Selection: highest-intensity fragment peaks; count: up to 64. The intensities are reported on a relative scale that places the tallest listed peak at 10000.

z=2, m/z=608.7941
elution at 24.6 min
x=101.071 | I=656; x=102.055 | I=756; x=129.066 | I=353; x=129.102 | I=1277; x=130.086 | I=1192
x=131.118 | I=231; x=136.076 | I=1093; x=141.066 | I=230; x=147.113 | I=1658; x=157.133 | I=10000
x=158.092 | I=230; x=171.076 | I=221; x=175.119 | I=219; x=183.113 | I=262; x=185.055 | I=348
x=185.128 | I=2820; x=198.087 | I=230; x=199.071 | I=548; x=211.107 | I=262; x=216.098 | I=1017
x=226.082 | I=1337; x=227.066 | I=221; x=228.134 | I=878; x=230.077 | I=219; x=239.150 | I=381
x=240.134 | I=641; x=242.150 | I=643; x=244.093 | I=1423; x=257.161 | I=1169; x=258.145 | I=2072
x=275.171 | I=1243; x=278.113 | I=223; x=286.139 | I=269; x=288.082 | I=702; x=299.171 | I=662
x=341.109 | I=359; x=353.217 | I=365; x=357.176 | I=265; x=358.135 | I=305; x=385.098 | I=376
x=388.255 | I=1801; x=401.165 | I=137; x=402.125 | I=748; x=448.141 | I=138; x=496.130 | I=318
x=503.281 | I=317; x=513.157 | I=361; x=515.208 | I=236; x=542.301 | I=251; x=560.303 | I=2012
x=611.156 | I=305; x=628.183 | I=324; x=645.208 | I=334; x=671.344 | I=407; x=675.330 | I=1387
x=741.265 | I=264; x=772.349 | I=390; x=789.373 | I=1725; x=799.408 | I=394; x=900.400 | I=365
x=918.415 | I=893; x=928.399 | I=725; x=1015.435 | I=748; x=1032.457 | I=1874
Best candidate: ALNENDGDLQK - 0.99
Elemental formula: C49H81N15O21 | Calculated mass: 1215.5731 Da | Precursor mass error: +0.4 ppm | Intensity explained: 80% | Protein match: Elongation factor Ts (tsf, Q31K58) | Species: Synechococcus elongatus | Precursor neutral mass: 1215.574 Da
Ions assigned: a2 at 157.13, b2 at 185.13, y2-NH3 at 258.15, y5 at 560.30, y9 at 1032.46, y3 at 388.26, y7 at 789.37, y1 at 147.11, internal NE at 244.09, y6 at 675.33, internal NE-H2O at 226.08, y1-H2O at 129.10, y2 at 275.17, y1-NH3 at 130.09, y2-H2O at 257.16, internal NE-CO at 216.10, y8 at 918.42, internal LN at 228.13, Imm-E at 102.06, internal NDGD at 402.13, y9-NH3 at 1015.44, internal DGD at 288.08, b3 at 299.17, Imm-Q at 101.07, internal LQ at 242.15, y7-NH3 at 772.35, y8-H2O at 900.40, y4 at 503.28, internal NEN at 358.14, internal GDL at 286.14, internal LNE at 357.18, internal ND at 230.08, internal DGDL at 401.17

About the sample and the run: The sample under study is from Synechococcus elongatus PCC 7942 = FACHB-805. Conditions of this sample: strain: PCC 7942; material: isolated thylakoid membranes; genotype: wild type; medium: BG11; treatment: growth light (40 µmol photons m-2 s-1); time: 14 days. The enzyme used for digestion was trypsin. For these measurements the instrument was Q Exactive.